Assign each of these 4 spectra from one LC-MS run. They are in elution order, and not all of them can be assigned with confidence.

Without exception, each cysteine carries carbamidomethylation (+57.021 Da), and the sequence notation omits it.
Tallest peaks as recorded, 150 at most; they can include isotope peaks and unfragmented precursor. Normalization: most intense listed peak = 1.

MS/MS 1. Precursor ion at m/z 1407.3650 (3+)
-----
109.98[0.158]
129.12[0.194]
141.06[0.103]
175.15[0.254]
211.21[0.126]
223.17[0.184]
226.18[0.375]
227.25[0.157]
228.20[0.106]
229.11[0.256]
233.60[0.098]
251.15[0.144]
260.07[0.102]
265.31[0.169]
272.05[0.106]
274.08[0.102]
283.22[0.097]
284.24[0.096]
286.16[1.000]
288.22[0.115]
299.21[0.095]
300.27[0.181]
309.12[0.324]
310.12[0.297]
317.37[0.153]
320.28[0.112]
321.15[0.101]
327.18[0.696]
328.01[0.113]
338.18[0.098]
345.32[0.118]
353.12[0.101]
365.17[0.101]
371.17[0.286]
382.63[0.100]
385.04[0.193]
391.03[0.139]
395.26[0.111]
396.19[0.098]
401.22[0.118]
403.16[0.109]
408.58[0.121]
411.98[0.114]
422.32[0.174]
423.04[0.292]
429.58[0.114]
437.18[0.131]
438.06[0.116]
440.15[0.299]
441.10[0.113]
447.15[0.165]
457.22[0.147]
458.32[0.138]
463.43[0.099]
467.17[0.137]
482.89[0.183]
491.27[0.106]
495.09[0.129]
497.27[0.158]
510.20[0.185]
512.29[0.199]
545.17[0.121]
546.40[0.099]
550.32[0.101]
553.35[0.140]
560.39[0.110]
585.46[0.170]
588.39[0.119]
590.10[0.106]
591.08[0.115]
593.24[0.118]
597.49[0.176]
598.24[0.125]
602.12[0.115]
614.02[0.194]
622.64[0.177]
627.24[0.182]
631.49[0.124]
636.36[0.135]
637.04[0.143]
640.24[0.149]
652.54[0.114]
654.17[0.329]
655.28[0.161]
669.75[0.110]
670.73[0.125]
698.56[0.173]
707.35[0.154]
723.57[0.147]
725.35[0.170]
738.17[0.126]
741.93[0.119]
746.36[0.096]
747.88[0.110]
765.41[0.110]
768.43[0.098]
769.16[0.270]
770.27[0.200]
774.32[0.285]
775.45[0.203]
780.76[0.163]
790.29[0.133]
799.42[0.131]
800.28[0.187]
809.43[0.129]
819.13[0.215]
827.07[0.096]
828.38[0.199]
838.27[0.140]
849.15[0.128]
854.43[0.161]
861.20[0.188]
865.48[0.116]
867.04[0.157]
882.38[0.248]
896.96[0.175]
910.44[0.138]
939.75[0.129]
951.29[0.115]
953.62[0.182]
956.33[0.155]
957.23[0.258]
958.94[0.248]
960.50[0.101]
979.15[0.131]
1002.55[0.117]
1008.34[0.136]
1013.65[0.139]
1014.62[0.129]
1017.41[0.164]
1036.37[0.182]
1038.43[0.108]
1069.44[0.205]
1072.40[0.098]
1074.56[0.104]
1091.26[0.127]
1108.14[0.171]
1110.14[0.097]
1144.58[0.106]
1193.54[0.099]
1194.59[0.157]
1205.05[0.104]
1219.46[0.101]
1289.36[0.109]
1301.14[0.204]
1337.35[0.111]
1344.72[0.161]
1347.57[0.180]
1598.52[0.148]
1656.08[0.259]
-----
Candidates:
1. LDGLPQTLWPDHCVQHTDGAALHPLLNQHAIDACIYK isolated at M+2, 0.90
Mods: only the fixed ones | Explained intensity: 14%
Annotation: b3 (286.16), y5 (654.17), y3 (423.04), y6 (769.16), b2 (229.11), y7 (882.38), y8 or y16^2+ (953.62), b7 (725.35), y5 isotope (655.28), imm(H) (109.98), b7-H2O (707.35), b8 (838.27)

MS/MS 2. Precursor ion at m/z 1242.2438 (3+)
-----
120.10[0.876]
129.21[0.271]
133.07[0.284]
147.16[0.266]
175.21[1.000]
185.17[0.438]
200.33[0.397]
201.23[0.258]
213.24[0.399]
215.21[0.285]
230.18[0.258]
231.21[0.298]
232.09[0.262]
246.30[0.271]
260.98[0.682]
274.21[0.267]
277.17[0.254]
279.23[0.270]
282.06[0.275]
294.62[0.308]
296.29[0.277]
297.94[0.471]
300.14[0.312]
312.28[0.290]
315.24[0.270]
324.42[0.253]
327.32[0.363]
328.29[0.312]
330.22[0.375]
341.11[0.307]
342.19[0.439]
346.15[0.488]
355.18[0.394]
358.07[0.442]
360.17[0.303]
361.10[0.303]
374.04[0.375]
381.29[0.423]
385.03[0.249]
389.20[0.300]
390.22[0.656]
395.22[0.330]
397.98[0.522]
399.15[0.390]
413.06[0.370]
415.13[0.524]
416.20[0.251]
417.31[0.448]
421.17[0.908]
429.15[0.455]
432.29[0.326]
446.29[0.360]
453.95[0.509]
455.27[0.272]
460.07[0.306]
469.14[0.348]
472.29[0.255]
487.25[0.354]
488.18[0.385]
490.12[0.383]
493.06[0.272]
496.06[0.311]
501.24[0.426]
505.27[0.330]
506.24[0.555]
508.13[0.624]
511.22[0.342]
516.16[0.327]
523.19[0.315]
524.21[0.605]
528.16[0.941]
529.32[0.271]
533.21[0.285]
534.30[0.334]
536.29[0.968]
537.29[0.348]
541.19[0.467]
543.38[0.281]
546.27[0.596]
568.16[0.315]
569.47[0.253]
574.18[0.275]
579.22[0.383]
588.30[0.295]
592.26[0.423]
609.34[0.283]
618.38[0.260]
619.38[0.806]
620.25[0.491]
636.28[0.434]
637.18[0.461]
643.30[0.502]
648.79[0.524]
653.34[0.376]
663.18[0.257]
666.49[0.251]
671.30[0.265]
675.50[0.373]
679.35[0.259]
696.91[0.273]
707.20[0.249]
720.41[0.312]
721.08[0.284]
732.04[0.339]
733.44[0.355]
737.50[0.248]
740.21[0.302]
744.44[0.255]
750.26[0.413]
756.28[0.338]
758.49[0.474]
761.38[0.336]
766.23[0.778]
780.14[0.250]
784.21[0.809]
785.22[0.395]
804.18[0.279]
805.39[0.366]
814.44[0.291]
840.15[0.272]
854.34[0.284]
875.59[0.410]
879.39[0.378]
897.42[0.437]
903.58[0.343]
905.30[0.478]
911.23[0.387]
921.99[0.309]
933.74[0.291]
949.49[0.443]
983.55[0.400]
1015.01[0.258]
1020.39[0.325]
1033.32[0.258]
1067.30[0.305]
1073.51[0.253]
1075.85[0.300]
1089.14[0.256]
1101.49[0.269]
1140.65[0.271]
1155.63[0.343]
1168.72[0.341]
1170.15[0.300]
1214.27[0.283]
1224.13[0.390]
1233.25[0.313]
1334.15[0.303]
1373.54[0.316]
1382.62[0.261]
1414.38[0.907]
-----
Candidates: no confident match

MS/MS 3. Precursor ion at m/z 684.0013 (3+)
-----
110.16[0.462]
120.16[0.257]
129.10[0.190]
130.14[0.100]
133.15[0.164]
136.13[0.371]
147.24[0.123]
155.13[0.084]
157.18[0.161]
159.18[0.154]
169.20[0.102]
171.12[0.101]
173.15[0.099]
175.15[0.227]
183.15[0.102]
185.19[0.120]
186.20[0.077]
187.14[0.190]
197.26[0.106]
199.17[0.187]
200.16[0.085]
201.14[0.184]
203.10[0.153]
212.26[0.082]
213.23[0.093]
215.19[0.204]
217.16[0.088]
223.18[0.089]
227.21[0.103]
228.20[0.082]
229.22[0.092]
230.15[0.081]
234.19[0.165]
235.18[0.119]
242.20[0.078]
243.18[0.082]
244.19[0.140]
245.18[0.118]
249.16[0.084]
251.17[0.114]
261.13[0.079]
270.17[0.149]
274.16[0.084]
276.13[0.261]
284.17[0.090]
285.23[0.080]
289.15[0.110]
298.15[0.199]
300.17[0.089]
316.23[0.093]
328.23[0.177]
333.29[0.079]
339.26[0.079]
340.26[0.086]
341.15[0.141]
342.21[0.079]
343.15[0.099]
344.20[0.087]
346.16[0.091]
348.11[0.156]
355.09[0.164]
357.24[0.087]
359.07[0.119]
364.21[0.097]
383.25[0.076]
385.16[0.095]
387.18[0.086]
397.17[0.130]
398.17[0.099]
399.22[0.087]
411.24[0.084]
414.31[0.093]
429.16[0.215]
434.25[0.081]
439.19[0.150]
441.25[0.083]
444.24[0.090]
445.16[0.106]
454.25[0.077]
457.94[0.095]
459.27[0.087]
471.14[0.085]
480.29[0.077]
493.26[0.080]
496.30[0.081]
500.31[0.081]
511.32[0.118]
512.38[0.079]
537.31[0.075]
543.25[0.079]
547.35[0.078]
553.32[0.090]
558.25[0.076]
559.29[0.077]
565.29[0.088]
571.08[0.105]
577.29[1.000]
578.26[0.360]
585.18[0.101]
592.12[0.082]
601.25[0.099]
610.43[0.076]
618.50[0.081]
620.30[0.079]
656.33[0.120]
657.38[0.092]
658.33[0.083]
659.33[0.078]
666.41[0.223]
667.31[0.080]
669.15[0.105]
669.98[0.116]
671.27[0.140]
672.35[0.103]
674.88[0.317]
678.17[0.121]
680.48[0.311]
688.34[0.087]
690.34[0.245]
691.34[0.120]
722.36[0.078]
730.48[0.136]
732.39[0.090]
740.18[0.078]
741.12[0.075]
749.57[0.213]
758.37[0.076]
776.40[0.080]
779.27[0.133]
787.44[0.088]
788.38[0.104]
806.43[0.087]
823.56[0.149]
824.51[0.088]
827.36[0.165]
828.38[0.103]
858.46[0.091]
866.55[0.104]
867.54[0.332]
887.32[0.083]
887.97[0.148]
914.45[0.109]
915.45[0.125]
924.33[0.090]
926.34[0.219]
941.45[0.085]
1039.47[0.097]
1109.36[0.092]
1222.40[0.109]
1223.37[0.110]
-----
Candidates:
1. DCYICHFLLHLPFTGR isolated at M+1, 0.99
Mods: only the fixed ones | Explained intensity: 24%
Annotation: y5 (577.29), imm(H) (110.16), imm(Y) (136.13), y5 isotope (578.26), b10^2+ (680.48), b2 (276.13), imm(F) (120.16), y6 (690.34), y1 (175.15), y12^2+ (749.57), y7 (827.36), b3 (439.19), y6 isotope (691.34), y7 isotope (828.38), b8 (1109.36), y3 (333.29), y4 (480.29), y5-H2O (559.29)

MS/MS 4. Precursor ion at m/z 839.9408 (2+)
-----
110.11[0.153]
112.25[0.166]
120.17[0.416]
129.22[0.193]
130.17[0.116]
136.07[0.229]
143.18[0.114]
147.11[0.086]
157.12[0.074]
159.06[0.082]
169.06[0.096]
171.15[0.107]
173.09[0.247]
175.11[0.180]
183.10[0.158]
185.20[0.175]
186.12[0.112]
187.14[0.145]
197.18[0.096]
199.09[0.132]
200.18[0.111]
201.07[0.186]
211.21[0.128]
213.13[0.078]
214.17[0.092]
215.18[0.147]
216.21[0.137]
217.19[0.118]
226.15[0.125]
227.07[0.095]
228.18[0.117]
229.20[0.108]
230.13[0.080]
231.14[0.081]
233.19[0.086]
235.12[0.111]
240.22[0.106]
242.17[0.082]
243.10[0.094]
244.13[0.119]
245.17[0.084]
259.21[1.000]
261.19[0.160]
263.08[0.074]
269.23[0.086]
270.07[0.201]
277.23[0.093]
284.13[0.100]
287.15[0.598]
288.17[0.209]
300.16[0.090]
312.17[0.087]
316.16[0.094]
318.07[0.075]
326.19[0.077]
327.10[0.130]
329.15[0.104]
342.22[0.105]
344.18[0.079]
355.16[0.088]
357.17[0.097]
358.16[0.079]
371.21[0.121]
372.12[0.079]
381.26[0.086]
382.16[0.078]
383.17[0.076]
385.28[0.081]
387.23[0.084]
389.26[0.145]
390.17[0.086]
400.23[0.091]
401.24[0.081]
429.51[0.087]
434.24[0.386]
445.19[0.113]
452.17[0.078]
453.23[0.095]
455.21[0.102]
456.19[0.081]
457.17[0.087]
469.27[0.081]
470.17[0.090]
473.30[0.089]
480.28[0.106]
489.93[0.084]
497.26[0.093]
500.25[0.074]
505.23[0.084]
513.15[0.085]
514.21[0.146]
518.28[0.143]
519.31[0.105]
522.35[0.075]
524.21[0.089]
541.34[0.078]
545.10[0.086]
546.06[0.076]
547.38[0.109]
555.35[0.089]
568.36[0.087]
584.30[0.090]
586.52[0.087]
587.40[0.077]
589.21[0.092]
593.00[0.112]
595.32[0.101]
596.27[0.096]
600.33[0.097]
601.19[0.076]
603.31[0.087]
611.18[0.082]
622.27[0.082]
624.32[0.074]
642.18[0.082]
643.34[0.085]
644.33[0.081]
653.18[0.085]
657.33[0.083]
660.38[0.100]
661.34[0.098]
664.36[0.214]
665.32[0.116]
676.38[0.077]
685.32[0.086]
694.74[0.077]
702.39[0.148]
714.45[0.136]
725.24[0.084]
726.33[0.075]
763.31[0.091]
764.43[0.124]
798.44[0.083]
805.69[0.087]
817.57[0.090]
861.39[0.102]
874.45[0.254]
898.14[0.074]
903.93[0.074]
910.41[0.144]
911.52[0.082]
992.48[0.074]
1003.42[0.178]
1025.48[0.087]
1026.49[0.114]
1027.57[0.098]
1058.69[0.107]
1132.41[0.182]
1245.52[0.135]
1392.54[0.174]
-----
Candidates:
1. (+26)-FIFLEEGDIAEITR, 0.80
Annotation: a2 (259.21), b2 (287.15), imm(F) (120.17), b3 (434.24), y8 (874.45), y1 (175.11), y9 (1003.42), y6 (702.39), y3 (389.26), y4 (518.28), y11 (1245.52), y3-H2O (371.21), b4 (547.38), y5 (589.21), y6-NH3 (685.32), b2-H2O (269.23), b5 (676.38), y4-H2O (500.25), y1-H2O (157.12)

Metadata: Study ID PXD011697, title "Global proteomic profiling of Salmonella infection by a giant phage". The origin of the sample is Salmonella phage SPN3US. Sample conditions: material: cells; medium: M9CA medium with glucose. The peptides result from digestion with trypsin. The instrument in this experiment was Orbitrap Fusion Lumos. MS2 resolution: low (0.5 m/z tolerance).